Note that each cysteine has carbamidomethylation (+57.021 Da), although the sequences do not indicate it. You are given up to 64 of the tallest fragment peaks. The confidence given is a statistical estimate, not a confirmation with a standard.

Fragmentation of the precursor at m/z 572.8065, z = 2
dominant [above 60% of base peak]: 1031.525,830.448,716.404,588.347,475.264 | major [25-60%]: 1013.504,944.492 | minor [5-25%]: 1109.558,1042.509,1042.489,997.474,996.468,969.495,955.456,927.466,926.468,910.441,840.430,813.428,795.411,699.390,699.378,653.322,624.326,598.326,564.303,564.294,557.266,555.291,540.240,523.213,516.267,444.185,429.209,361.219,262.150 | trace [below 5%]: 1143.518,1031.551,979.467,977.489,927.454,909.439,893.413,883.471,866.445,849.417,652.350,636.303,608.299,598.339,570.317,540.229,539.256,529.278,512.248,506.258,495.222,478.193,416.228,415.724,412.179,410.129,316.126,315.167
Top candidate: ISNNQINVSR
Confidence: 99%
Close rivals: n/a
Modified residues: none
Monoisotopic mass: 1143.5996 Da
Mass error: -1.0 ppm
Explained intensity: 76%
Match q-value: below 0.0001
From protein: T9SS C-terminal target domain-containing protein (D1632_17435, A0A3M7L7U5)
Position in protein: 931-940
Observed mass: 1143.598 Da
Residues whose order the peaks leave open: S9-R10
Annotated peaks: 262.150 y2, 315.167 b3, 316.126 int. SNN, 361.219 y3, 412.179 b4-NH3, 415.724 y7²⁺, 429.209 b4, 444.185 int. SNNQ, 475.264 y4, 516.267 y9²⁺, 539.256 b5-H2O, 540.240 b5-NH3, 557.266 b5, 564.294 parent-NH3²⁺, 588.347 y5, 652.350 b6-H2O, 653.322 b6-NH3, 699.378 y6-NH3, 716.404 y6, 813.428 y7-NH3, 830.448 y7, 866.445 b8-NH3, 883.471 b8, 926.468 y8-H2O, 927.466 y8-NH3, 944.492 y8, 1013.504 y9-H2O, 1031.525 y9

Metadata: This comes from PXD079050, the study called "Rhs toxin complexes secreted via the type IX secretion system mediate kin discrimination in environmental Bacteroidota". The sample originates from Chryseobacterium nematophagum. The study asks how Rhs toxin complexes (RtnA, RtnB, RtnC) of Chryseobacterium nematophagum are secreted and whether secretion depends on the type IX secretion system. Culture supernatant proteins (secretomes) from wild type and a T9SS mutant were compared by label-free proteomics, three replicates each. Sample conditions: material: culture supernatant (secreted proteins); genotype: wild type; time: overnight culture; extract: TCA precipitation. Proteins were subjected to digestion with trypsin. MS used: timsTOF HT.